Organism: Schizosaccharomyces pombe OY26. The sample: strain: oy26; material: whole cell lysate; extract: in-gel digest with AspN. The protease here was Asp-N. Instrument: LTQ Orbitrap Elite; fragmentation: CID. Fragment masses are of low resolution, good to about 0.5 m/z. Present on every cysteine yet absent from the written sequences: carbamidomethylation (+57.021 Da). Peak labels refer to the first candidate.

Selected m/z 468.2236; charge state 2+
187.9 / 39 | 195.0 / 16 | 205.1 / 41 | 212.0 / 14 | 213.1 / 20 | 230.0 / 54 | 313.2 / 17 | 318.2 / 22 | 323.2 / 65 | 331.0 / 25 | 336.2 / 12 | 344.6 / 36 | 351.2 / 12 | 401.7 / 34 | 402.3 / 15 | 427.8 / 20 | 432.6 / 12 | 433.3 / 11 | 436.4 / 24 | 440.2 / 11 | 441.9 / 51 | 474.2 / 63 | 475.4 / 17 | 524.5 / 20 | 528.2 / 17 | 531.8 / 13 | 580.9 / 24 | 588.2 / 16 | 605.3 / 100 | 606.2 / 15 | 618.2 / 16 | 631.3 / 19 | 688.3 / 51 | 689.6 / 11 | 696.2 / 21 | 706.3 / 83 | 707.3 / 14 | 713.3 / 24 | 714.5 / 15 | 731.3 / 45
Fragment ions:
ion	m/z
y1	205.1
y2	318.2
y3	474.2
y4	605.3
y5	706.3
b2	230.0
b3	331.0
b5	618.2
b6	731.3
y4-NH3	588.2
b2-H2O	212.0
b2-NH3	213.1
b3-H2O	313.2
b6-H2O	713.3
y3 iso1	475.4
y4 iso1	606.2
y5 iso1	707.3
b6-H2O iso1	714.5
Peptide matches:
- DNTMRLW | 99%
PTMs: none
Formula: C40H62N12O12S
Calculated monoisotopic mass: 934.4331 Da
Precursor error: -0.5 ppm
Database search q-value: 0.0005
Protein match: Eukaryotic translation initiation factor 3 subunit I (sum1, P79083)
Observed mass: 934.433 Da
Residues the ladder does not order: D1-N2